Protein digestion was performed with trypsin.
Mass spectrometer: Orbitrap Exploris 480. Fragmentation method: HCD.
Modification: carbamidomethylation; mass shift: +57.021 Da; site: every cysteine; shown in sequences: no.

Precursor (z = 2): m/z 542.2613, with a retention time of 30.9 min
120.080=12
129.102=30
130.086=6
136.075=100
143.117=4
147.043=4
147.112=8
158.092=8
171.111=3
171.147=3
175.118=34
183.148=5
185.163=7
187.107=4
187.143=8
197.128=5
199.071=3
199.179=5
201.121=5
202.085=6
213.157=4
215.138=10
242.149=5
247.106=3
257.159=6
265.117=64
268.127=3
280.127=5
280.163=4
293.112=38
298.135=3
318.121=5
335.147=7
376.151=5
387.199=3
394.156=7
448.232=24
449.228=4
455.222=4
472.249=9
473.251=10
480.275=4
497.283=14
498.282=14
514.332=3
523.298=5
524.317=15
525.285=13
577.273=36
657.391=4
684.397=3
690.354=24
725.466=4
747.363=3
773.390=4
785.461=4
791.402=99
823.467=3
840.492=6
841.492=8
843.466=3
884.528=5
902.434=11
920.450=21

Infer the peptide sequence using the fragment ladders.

The 2+ precursor at m/z 542.2613 corresponds to a neutral mass of 1082.508 Da.

The y-ion series, read from the C-terminus, with a start of 19.018 (water plus a proton):
y1 175.118: +156.100 = R
y2 335.147: +160.029 = C(+57.02)
y3 448.232: +113.085 = L/I
y4 577.273: +129.041 = E
y5 690.354: +113.081 = L/I
y6 791.402: +101.048 = T
y7 920.450: +129.048 = E
Gap from the last y ion to MH+: 163.07 = Y

The b ladder begins at 1.007 (a proton) and is read from the N-terminus:
b2 293.112: +292.105 = a gap (could be E + Y, in either order)
b3 394.156: +101.044 = T

The peptide assignment is YETLELCR, for which the calculated mass is 1082.507 Da. The mass differences alone cannot distinguish L from I.

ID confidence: 99%
Fragment ions: imm. Y at 136.075; y1-NH3 at 158.092; y1 at 175.118; int(TL-CO) at 187.143; int(TL-H2O) at 197.128; int(TL) at 215.138; a2 at 265.117; b2 at 293.112; y2-NH3 at 318.121; y2 at 335.147; b3-H2O at 376.151; y6-H2O++ at 387.199; b3 at 394.156; y3 at 448.232; y4 at 577.273; y5 at 690.354; y6-H2O at 773.390; y6 at 791.402; y7-H2O at 902.434; y7 at 920.450